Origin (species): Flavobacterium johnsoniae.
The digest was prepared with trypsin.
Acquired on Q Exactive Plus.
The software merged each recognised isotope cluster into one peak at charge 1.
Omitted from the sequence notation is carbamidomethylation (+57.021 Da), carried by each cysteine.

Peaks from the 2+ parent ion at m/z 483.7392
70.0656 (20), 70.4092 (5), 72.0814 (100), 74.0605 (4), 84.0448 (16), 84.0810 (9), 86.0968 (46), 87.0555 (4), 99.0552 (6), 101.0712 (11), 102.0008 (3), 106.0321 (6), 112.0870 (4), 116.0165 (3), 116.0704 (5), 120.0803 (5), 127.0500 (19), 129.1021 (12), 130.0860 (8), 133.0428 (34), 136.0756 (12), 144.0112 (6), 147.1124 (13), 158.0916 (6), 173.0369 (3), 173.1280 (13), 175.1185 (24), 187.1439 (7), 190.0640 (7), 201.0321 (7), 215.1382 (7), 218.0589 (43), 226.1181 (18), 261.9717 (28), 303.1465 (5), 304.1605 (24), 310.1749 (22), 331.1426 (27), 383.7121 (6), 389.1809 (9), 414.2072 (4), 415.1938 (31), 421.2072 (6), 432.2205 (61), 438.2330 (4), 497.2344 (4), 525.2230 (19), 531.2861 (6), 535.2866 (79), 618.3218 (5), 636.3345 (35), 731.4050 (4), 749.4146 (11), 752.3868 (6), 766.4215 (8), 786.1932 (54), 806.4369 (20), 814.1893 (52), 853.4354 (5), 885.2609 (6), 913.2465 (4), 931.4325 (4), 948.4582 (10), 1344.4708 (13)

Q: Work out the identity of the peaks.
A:
70.07  imm. P
74.06  imm. T
84.04  imm. Q-NH3
84.08  imm. K-NH3
86.10  imm. L/I
101.07  imm. Q
129.10  y1-H2O
130.09  y1-NH3
133.04  a1
136.08  imm. Y
147.11  y1
190.06  a2
218.06  b2
303.15  a3
310.17  y2
331.14  b3
389.18  int. PQY
421.21  y3-NH3
438.23  y3
535.29  y4
618.32  y5-H2O
636.33  y5
731.41  y6-H2O
749.41  y6
806.44  y7

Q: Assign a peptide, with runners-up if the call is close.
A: CGLTPQYK (very strong, 99%)

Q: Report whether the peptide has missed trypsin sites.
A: There are none.

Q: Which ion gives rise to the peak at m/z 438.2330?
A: m/z 438.2330, ion y3, the last 3 residues (QYK), charge 1+.

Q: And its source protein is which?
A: Glutathione peroxidase (SAMN05444388_11038, A0A1M5SL37), residues 72 to 79; the same sequence is also encoded elsewhere (other genes: 1).